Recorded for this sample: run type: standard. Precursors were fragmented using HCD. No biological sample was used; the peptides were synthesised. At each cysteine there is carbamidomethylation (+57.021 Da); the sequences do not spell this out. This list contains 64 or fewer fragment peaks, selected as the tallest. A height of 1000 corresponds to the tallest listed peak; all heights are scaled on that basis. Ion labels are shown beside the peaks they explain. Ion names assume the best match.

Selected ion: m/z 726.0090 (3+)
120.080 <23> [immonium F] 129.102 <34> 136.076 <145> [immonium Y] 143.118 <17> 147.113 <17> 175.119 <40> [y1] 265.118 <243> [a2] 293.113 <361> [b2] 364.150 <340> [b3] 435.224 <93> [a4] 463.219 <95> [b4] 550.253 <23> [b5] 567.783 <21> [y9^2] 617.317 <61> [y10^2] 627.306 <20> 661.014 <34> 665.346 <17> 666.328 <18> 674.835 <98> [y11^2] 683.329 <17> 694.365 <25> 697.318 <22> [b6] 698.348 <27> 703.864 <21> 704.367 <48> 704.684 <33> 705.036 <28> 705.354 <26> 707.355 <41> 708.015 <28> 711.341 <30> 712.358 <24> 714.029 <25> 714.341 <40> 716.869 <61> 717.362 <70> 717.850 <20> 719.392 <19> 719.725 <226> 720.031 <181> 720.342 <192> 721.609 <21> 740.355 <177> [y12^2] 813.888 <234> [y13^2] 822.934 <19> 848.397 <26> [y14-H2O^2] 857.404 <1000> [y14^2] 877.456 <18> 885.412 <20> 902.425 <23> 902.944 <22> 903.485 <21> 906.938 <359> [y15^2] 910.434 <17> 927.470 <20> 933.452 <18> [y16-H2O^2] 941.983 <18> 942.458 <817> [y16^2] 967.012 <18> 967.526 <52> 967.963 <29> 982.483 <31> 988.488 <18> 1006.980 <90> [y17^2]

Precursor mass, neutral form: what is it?
2175.005 Da, found by subtracting 1.00728 from the m/z and multiplying the difference by 3.

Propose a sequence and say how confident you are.
YEAVSFMDVNSTWRTVDR (confidence 99%)

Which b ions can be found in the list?
b2, b3, b4, b5 and b6.

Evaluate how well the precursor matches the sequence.
The calculated m/z equals 726.0091; accordingly, the error equals -0.2 ppm.

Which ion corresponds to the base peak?
Ion: y14^2. m/z: 857.404. Corresponds to the last 14 residues (SFMDVNSTWRTVDR), charge 2+.